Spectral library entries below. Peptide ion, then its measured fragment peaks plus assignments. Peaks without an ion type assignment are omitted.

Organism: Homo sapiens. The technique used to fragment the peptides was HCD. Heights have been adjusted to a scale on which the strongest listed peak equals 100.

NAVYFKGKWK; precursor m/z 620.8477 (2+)
1055.60 = 38.3 y8+
956.54 = 100.0 y7+
793.47 = 41.9 y6+
646.41 = 25.7 y5+
612.34 = 16.9 prec-NH3++
611.84 = 4.8 prec-H2O++
563.83 = 5.8 y9++
528.31 = 21.8 y8++
518.31 = 37.0 y4+
478.77 = 10.5 y7++
461.29 = 11.6 y3+
448.22 = 5.6 b4+
333.19 = 19.7 y2+
314.22 = 14.0 int KGK
285.16 = 87.3 b3+
276.17 = 22.3 int FK
268.13 = 14.0 b3-NH3+
267.15 = 8.8 b3-H2O+
263.14 = 5.1 int VY
257.16 = 9.6 a3+
235.15 = 11.0 int VY-CO
186.12 = 5.7 int KG
186.09 = 87.5 b2+
171.11 = 10.6 int AV
159.09 = 51.6 W immonium
158.09 = 62.5 a2+
147.11 = 29.1 y1+
143.12 = 9.4 int AV-CO
136.08 = 47.2 Y immonium
130.09 = 20.5 y1-NH3+
129.10 = 81.2 y1-H2O+
120.08 = 72.5 F immonium
Confidence: 99%

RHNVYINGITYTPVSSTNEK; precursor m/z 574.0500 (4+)
1150.61 = 7.0 b10-H2O+
1067.58 = 7.8 b9+
954.49 = 26.8 b8+
897.46 = 6.2 b7+
861.44 = 95.7 y8+
783.43 = 17.2 b6+
764.38 = 27.5 y7+
708.37 = 10.3 b12-NH3++
690.34 = 7.3 y13-NH3++
670.35 = 30.2 b5+
665.31 = 94.6 y6+
657.84 = 7.6 b11-NH3++
657.34 = 6.0 b11-H2O++
647.30 = 5.8 y6-H2O+
642.35 = 6.4 a5+
584.82 = 42.9 b10++
578.28 = 8.3 y5+
575.81 = 57.1 b10-H2O++
534.30 = 7.6 b9++
507.28 = 36.6 b4+
477.75 = 73.9 b8++
449.24 = 16.6 b7++
431.22 = 45.4 y8++
408.21 = 7.0 b3+
392.22 = 5.7 b6++
390.20 = 5.2 y3+
366.17 = 8.7 int TYT
335.68 = 9.3 b5++
285.16 = 5.7 int ING
277.16 = 6.4 int YI
265.12 = 6.2 int TY
258.15 = 4.4 y2-H2O+
254.15 = 21.5 b4++
249.16 = 19.3 int YI-CO
244.09 = 5.3 int NE
237.13 = 8.6 y4-H2O++
215.14 = 5.5 int IT
197.13 = 7.3 int PV
187.15 = 6.7 int IT-CO
171.11 = 6.6 int GI
169.13 = 26.3 int PV-CO
147.11 = 8.8 y1+
143.12 = 5.9 int GI-CO
136.08 = 100.0 Y immonium
130.09 = 5.4 y1-NH3+
129.10 = 10.7 y1-H2O+
110.07 = 6.3 H immonium
Confidence: 90%

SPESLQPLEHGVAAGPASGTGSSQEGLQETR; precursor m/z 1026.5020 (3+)
1803.87 = 12.0 y19+
1604.74 = 19.8 y16+
1473.73 = 12.9 b15+
1436.67 = 38.8 y14+
1416.71 = 17.2 b14+
1349.65 = 77.7 y13+
1292.62 = 33.2 y12+
1274.64 = 41.1 b12+
1218.59 = 32.2 y25++
1210.08 = 18.0 y25-NH3++
1191.56 = 58.6 y11+
1134.54 = 44.3 y10+
1047.51 = 53.5 y9+
960.48 = 10.1 y8+
832.41 = 82.9 y7+
831.38 = 10.9 y17++
802.88 = 17.1 y16++
703.37 = 100.0 y6+
642.31 = 16.2 b6+
633.34 = 10.9 int PLEHGV
624.29 = 15.1 b6-H2O+
588.28 = 14.3 b11++
533.27 = 43.4 y4+
514.25 = 16.3 b5+
496.24 = 48.8 b5-H2O+
486.25 = 11.1 a5+
405.21 = 35.0 y3+
401.17 = 14.4 b4+
383.16 = 12.2 b4-H2O+
314.14 = 50.9 b3+
296.13 = 53.7 b3-H2O+
276.17 = 61.3 y2+
227.10 = 34.3 int PE
226.12 = 6.6 int QP
199.11 = 8.1 int PE-CO
185.09 = 20.0 b2+
175.12 = 13.7 y1+
157.10 = 19.7 a2+
110.07 = 8.3 H immonium
Confidence: 99%

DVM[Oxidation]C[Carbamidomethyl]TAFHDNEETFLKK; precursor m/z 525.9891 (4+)
790.39 = 5.0 y13++
704.35 = 6.0 y11++
636.41 = 11.5 y5+
630.81 = 8.6 y10++
535.36 = 10.2 y4+
514.20 = 2.7 int FHDN
388.29 = 11.0 y3+
374.22 = 3.4 y6-H2O++
362.14 = 5.5 b3+
298.14 = 4.0 b3-CH4SO+
275.21 = 22.4 y2+
257.20 = 5.4 y2-H2O+
215.10 = 12.8 b2+
187.11 = 100.0 a2+
147.11 = 27.3 y1+
133.04 = 4.6 C(cam) immonium
130.09 = 15.0 y1-NH3+
129.10 = 58.5 y1-H2O+
120.08 = 18.2 F immonium
Confidence: 99%

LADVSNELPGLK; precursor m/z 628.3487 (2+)
1142.61 = 21.9 y11+
1125.58 = 2.0 y11-NH3+
1071.57 = 63.5 y10+
1054.54 = 3.4 y10-NH3+
956.54 = 22.4 y9+
857.47 = 92.8 y8+
840.44 = 5.9 y8-NH3+
770.44 = 21.2 y7+
656.40 = 6.8 y6+
527.35 = 19.5 y5+
444.21 = 2.3 int SNEL
414.27 = 100.0 y4+
396.26 = 2.1 y4-H2O+
331.13 = 11.5 int SNE
317.22 = 4.4 y3+
300.15 = 74.6 b3+
286.14 = 2.5 int ADV
268.17 = 7.8 int LPG
260.20 = 2.1 y2+
244.09 = 1.4 int NE
215.10 = 7.1 int DV
202.08 = 2.3 int SN
187.11 = 20.7 int VS
185.13 = 28.7 b2+
157.13 = 36.0 a2+
155.08 = 2.8 int PG
147.11 = 10.7 y1+
130.09 = 3.2 y1-NH3+
129.10 = 9.5 y1-H2O+
Confidence: 99%

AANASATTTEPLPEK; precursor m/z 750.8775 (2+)
1244.63 = 14.5 y12+
1173.59 = 61.5 y11+
1155.59 = 10.1 y11-H2O+
1086.56 = 44.7 y10+
1068.55 = 2.9 y10-H2O+
1015.53 = 60.0 y9+
914.48 = 33.3 y8+
813.43 = 23.0 y7+
742.35 = 7.6 prec-NH3++
741.87 = 5.2 prec-H2O++
712.38 = 8.0 y6+
694.37 = 10.8 y6-H2O+
670.83 = 6.9 y13-H2O++
587.27 = 3.3 b7+
583.34 = 58.4 y5+
578.29 = 5.0 y11-H2O++
569.26 = 2.7 b7-H2O+
486.29 = 2.4 y4+
486.22 = 7.2 b6+
469.20 = 8.1 b6-NH3+
468.22 = 13.3 b6-H2O+
415.19 = 14.0 b5+
398.16 = 11.6 b5-NH3+
397.18 = 13.7 b5-H2O+
373.21 = 100.0 y3+
355.19 = 6.4 y3-H2O+
344.15 = 3.2 int ANAS
328.16 = 31.2 b4+
300.16 = 14.7 a4+
276.15 = 2.5 y2+
273.12 = 5.8 int NAS
258.14 = 2.5 y2-H2O+
257.12 = 63.9 b3+
255.11 = 7.0 int NAS-H2O
240.10 = 2.4 b3-NH3+
227.10 = 10.5 int EP
199.11 = 6.2 int EP-CO
186.09 = 26.1 int AN
159.08 = 2.4 int AS
158.09 = 15.3 int AN-CO
147.11 = 18.3 y1+
143.08 = 22.3 b2+
130.09 = 3.0 y1-NH3+
129.10 = 8.0 y1-H2O+
115.09 = 10.6 a2+
Confidence: 99%